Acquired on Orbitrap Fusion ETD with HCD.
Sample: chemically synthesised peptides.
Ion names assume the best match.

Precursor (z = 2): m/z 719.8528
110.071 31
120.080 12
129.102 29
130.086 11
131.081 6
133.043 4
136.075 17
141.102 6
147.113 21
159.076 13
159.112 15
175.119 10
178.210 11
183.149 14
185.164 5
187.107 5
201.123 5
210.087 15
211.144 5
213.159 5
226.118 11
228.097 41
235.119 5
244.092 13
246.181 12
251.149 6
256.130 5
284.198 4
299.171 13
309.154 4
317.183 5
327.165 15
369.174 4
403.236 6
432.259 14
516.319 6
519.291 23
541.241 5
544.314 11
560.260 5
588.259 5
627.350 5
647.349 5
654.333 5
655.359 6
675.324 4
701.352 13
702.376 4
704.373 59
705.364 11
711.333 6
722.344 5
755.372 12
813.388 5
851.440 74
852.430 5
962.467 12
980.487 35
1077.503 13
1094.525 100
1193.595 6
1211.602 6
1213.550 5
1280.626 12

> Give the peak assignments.
mz,ion
147.113,y1
246.181,y2
432.259,y3
519.291,y4
647.349,y5
704.373,y6
851.440,y7
980.487,y8
1094.525,y9
1193.595,y10
1280.626,y11
159.076,b2
588.259,b6
129.102,y1-H2O
130.086,y1-NH3
962.467,y8-H2O
1077.503,y9-NH3
675.324,y12-H2O^2+
228.097,b3-H2O
327.165,b4-H2O
131.081,a2
560.260,a6
711.333,prec-NH3^2+
159.112,SV-CO internal
187.107,SV internal
244.092,NE internal
120.080,imm(F)
705.364,y6 isotope
852.430,y7 isotope

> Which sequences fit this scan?
1) ASSVNEFGQSWVK: 99%

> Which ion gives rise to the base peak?
m/z 1094.525 = y9; the last 9 residues (NEFGQSWVK), charge 1+.